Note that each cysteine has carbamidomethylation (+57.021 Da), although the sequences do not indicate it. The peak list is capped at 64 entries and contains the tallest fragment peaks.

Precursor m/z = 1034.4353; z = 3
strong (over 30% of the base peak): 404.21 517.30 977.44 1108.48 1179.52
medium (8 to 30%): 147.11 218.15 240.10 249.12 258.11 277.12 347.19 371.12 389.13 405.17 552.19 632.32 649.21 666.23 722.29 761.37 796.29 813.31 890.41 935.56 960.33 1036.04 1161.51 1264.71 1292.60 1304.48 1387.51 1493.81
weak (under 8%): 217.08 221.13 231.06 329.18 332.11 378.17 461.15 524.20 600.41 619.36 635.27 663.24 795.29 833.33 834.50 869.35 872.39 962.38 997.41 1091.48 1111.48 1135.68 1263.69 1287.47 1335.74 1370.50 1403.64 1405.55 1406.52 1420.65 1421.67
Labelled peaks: 147.11 [y1 +K], 218.15 [y2 +A], 347.19 [y3 +E], 404.21 [y4 +G], 517.30 [y5 +L], 632.32 [y6 +D], 761.37 [y7 +E], 890.41 [y8 +E], 977.44 [y9 +S], 1108.48 [y10 +M], 1179.52 [y11 +A], 1292.60 [y12 +I], 1420.65 [y13 +Q], 231.06 [b2 +DD], 332.11 [b3 +T], 389.13 [b4 +G], 552.19 [b5 +Y], 666.23 [b6 +N], 813.31 [b7 +F], 1304.48 [b11], 329.18 [y3-H2O], 872.39 [y8-H2O], 1161.51 [y11-H2O], 1403.64 [y13-NH3], 371.12 [b4-H2O], 649.21 [b6-NH3], 795.29 [b7-H2O], 1387.51 [b12-H2O], 524.20 [a5], 217.08 [int(DT)], 221.13 [int(TF-CO)], 240.10 [int(QE-H2O)], 249.12 [int(TF)], 258.11 [int(QE)], 277.12 [int(FE)], 378.17 [int(ETF)], 405.17 [int(FEQ)], 461.15 [int(SEED)], 1421.67 [y13 M+1]
Sequence: DDTGYNFM[Oxidation]SQETFEQIAMSEEDLGEAK (confident, 99%)
Modifications: oxidation on M8; Elemental formula: C130H193N31O53S2; Calculated mass: 3100.2801 Da; Precursor mass error: +1.3 ppm; Intensity explained: 78%; Backbone bonds with an ion: 20 of 26; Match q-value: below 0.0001; Organism: Bdellovibrio bacteriovorus; Precursor neutral mass: 3100.284 Da

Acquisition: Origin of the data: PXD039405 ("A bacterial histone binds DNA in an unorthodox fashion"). The sample: organism: Bdellovibrio bacteriovorus; material: cells; extract: whole cell extract; method: Q Exactive, HCD, 120 min gradient. The protease used was trypsin. Ions fragmented via HCD.